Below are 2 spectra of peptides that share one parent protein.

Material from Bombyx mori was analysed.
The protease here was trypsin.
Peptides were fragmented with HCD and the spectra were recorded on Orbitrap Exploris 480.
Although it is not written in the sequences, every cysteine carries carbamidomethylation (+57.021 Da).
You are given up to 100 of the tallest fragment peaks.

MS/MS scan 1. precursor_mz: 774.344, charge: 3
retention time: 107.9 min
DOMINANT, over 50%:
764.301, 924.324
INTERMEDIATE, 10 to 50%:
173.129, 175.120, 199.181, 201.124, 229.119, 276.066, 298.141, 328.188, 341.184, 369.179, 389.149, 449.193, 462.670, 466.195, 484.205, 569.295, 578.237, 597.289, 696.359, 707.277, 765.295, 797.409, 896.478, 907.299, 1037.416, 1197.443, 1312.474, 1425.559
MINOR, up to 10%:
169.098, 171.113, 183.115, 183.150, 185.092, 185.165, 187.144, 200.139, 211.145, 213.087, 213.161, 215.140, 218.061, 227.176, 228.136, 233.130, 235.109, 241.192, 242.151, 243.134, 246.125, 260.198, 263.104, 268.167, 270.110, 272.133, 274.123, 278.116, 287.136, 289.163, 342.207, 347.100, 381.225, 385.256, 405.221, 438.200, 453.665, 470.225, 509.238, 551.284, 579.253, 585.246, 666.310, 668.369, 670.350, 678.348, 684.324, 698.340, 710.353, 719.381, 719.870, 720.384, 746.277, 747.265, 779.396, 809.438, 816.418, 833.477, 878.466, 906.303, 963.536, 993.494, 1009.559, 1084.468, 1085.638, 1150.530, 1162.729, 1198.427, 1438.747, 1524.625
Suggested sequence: VTPDGVDIVLDCLCGEECNR
Match confidence: 99%
What each peak is: 173.13 -> a2 | 175.12 -> y1 | 183.12 -> b2-H2O | 185.09 -> PD-CO internal | 185.17 -> IV-CO internal | 201.12 -> b2 | 213.09 -> PD internal | 213.16 -> IV internal | 218.06 -> CG internal | 229.12 -> DI internal | 246.13 -> CL-CO internal | 270.11 -> PDG internal | 272.13 -> y2-NH3 | 274.12 -> CL internal | 276.07 -> DC internal | 289.16 -> y2 | 328.19 -> VDI internal | 347.10 -> CGE internal | 369.18 -> PDGV internal | 389.15 -> LDC internal | 449.19 -> y3 | 453.67 -> y7-H2O++ | 462.67 -> y7++ | 470.23 -> b5 | 484.21 -> PDGVD internal | 551.28 -> b6-H2O | 569.30 -> b6 | 578.24 -> y4 | 597.29 -> PDGVDI internal | 666.31 -> b7-H2O | 684.32 -> b7 | 707.28 -> y5 | 764.30 -> y6 | 779.40 -> b8-H2O | 797.41 -> b8 | 878.47 -> b9-H2O | 896.48 -> b9 | 907.30 -> y7-NH3 | 924.32 -> y7 | 1009.56 -> b10 | 1037.42 -> y8 | 1197.44 -> y9 | 1312.47 -> y10 | 1425.56 -> y11 | 1524.63 -> y12

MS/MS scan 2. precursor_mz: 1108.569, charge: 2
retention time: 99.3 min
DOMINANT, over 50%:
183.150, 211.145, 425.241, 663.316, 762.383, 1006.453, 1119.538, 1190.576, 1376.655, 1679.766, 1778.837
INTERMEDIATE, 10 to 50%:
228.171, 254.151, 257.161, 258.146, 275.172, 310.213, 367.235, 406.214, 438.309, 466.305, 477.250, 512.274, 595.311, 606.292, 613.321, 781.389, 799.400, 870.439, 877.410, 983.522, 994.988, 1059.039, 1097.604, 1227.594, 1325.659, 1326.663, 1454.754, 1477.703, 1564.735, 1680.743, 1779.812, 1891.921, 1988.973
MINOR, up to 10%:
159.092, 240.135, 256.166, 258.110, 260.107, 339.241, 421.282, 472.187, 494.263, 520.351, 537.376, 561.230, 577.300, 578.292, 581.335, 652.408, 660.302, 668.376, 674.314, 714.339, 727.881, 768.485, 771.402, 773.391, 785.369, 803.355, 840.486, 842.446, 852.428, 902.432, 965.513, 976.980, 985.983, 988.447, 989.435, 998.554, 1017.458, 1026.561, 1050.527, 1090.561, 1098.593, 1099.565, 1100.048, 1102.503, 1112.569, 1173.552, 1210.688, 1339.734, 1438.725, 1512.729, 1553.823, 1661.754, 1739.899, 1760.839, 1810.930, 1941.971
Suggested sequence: VKPIVDSTWALEDVGEAMQK
Match confidence: 99%
What each peak is: 159.09 -> imm(W) | 211.15 -> b2-NH3 | 228.17 -> b2 | 257.16 -> y2-H2O | 258.11 -> GEA internal | 258.15 -> y2-NH3 | 260.11 -> MQ internal | 275.17 -> y2 | 310.21 -> PIV internal | 339.24 -> KPI internal | 406.21 -> y3 | 421.28 -> b4-NH3 | 425.24 -> PIVD internal | 438.31 -> b4 | 477.25 -> y4 | 512.27 -> PIVDS internal | 520.35 -> b5-NH3 | 537.38 -> b5 | 606.29 -> y5 | 613.32 -> PIVDST internal | 652.41 -> b6 | 663.32 -> y6 | 727.88 -> b13++ | 762.38 -> y7 | 840.49 -> b8 | 877.41 -> y8 | 985.98 -> y18-H2O++ | 988.45 -> y9-H2O | 989.44 -> y9-NH3 | 994.99 -> y18++ | 1006.45 -> y9 | 1026.56 -> b9 | 1050.53 -> y19-NH3++ | 1059.04 -> y19++ | 1097.60 -> b10 | 1099.57 -> parent-H2O++ | 1100.05 -> parent-NH3++ | 1102.50 -> y10-NH3 | 1119.54 -> y10 | 1173.55 -> y11-NH3 | 1190.58 -> y11 | 1210.69 -> b11 | 1339.73 -> b12 | 1376.66 -> y12 | 1454.75 -> b13 | 1477.70 -> y13 | 1553.82 -> b14 | 1564.74 -> y14 | 1661.75 -> y15-H2O | 1679.77 -> y15 | 1739.90 -> b16 | 1778.84 -> y16 | 1810.93 -> b17 | 1891.92 -> y17 | 1941.97 -> b18 | 1988.97 -> y18

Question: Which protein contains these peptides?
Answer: Enoyl reductase (ER) domain-containing protein (100101183, A0A8R2C9J6).

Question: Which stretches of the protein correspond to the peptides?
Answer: VTPDGVDIVLDCLCGEECNR (251-270), VKPIVDSTWALEDVGEAMQK (356-375).

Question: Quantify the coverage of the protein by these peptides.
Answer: They cover 40 of 460 residues (9%).